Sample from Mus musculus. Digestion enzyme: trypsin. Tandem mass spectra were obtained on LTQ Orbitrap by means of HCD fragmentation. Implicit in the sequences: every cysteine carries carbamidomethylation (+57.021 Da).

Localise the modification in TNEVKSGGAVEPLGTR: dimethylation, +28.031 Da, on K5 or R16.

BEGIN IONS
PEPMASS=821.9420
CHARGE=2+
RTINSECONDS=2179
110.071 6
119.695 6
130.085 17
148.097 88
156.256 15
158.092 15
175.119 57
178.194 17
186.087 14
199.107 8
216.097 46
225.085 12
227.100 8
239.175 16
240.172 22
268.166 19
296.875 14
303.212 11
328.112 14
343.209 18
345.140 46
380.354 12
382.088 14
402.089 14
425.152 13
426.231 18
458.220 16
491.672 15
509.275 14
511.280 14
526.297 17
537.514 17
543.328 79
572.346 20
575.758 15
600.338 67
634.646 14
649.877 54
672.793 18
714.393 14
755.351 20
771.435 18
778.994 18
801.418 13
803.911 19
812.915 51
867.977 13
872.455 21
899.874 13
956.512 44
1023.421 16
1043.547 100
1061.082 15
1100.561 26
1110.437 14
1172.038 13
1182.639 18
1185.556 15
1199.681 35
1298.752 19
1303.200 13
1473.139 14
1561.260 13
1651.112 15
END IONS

Placement on K5 fits y1 at 175.119, y5 at 543.328 and y11 at 1043.547; placement on R16 does not. The modification resides on K5; written in full, TNEVK[Dimethyl]SGGAVEPLGTR.

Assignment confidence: fairly confident, 90%
Annotation: 158.092 -> y1-NH3, 175.119 -> y1, 186.087 -> internal GGA, 216.097 -> b2, 268.166 -> internal PLG, 328.112 -> b3-NH3, 345.140 -> b3, 526.297 -> y5-NH3, 543.328 -> y5, 600.338 -> b5, 649.877 -> y13++, 714.393 -> y14++, 771.435 -> y7, 801.418 -> b8, 872.455 -> b9, 956.512 -> y10, 1043.547 -> y11, 1100.561 -> b11, 1182.639 -> y12-NH3, 1199.681 -> y12, 1298.752 -> y13